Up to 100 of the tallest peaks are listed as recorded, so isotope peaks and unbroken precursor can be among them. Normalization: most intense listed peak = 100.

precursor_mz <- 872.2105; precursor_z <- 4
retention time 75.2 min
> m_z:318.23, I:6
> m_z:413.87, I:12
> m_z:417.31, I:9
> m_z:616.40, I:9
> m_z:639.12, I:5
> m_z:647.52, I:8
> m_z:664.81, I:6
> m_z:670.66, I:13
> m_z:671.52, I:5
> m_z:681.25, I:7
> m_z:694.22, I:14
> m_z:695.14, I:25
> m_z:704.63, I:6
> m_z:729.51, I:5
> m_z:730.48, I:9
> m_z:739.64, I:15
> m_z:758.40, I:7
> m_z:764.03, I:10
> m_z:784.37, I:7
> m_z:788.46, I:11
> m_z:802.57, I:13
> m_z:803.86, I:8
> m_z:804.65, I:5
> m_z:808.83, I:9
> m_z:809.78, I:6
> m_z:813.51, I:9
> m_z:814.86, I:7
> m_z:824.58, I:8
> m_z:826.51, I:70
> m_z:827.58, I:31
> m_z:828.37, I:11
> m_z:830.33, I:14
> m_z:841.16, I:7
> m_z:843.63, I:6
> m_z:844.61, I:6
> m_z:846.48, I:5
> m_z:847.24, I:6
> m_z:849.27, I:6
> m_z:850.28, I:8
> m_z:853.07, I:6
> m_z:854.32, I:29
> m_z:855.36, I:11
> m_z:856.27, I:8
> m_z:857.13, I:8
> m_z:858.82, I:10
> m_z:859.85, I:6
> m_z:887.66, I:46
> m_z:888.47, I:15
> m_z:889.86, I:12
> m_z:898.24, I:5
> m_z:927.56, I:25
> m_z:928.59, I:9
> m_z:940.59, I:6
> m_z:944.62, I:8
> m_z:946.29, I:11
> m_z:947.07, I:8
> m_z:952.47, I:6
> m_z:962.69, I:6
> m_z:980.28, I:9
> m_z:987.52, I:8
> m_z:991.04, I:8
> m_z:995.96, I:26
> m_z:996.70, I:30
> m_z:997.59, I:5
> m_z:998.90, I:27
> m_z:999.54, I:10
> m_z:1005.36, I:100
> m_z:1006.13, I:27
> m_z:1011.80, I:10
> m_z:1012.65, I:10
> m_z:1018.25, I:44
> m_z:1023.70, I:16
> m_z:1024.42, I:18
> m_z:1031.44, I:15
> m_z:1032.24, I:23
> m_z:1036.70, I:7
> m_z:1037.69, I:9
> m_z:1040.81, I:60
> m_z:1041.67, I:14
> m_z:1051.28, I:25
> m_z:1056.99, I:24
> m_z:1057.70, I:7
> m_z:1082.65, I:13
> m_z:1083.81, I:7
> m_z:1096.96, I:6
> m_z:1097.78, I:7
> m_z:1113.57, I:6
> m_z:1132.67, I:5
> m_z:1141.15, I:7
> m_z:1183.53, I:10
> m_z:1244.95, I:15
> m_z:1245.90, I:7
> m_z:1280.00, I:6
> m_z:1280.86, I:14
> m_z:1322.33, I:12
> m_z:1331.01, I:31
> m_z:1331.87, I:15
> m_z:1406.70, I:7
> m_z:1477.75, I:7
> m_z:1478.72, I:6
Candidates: {"AFVVGGTGLADAM(+15.99)SIAPVASQLKDGDATPIVVVDGK": "high, 90%"}
Modifications: oxidation on M13; Formula: C153H253N39O51S; Calculated mass: 3484.8123 Da; Bond coverage: 12 of 35; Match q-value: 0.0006; Organism: Clostridioides difficile; Observed mass: 3484.813 Da; Order not shown by the fragments: A1-V3, G5-L9, A10-I15, P17-Q21, L22-G25, V31-K36
Annotation: 318.23 -> b3 | 413.87 -> y8^2 | 417.31 -> b4 | 616.40 -> y6 | 670.66 -> y20^3 | 694.22 -> y21^3 | 729.51 -> y7 | 764.03 -> y15^2 | 784.37 -> b9-H2O | 802.57 -> b9 | 826.51 -> y8 | 827.58 -> y8 13C | 927.56 -> y9 | 928.59 -> y9 13C | 1005.36 -> y20^2 | 1040.81 -> y21^2 | 1113.57 -> y11 | 1244.95 -> b26^2 | 1331.01 -> b28^2 | 1406.70 -> b15 | 1477.75 -> b16 | 1478.72 -> b16 13C

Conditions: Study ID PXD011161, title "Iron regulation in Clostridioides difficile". Derived from Clostridioides difficile 050-P50-2011. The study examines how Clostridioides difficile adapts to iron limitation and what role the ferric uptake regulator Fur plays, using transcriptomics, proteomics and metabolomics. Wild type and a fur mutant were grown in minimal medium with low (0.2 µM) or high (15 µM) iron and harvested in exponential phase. Sample conditions: material: cells (cytoplasmic proteome); genotype: wild type; treatment: low iron; dose: 0.2 µM iron; time: exponential growth phase; medium: Clostridium difficile minimal medium (CDMM). The digesting enzyme was trypsin. Tandem mass spectra were obtained on LTQ Orbitrap Elite by means of CID fragmentation. Fragment tolerance: 0.5 m/z.